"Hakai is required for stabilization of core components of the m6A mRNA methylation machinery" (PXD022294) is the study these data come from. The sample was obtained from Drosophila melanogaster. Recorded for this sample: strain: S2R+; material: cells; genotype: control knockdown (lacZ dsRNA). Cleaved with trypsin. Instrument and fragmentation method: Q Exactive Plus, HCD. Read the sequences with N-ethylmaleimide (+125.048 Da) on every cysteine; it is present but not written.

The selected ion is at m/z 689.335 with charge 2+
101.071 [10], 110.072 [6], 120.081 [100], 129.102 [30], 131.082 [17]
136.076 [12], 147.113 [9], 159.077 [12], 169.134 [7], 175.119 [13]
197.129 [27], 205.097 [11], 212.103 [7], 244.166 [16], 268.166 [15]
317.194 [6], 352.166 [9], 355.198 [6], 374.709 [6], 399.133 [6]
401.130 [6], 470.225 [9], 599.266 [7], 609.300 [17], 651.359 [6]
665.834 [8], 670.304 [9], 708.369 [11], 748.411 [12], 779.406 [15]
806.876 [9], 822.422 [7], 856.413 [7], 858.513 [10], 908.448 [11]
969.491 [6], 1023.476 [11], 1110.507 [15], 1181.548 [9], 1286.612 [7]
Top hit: (+26.02)-LGASDEAVYEAAR 0.85
Theoretical neutral mass: 1376.6572 Da; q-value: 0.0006; From protein: ATP-binding cassette sub-family B member 6 (Hmt-1, Q9VF20); Residues: 675-687; Protein's organism: Drosophila melanogaster; Measured neutral mass: 1376.655 Da; Order not shown by the fragments: L1-G2, Y9-E10
Ion assignments: 136.076 = imm(Y), 169.134 = a2, 175.119 = y1, 197.129 = b2, 268.166 = b3, 317.194 = y3, 355.198 = b4, 470.225 = b5, 599.266 = b6, 609.300 = y5, 670.304 = b7, 708.369 = y6, 779.406 = y7, 908.448 = y8, 1023.476 = y9, 1110.507 = y10, 1181.548 = y11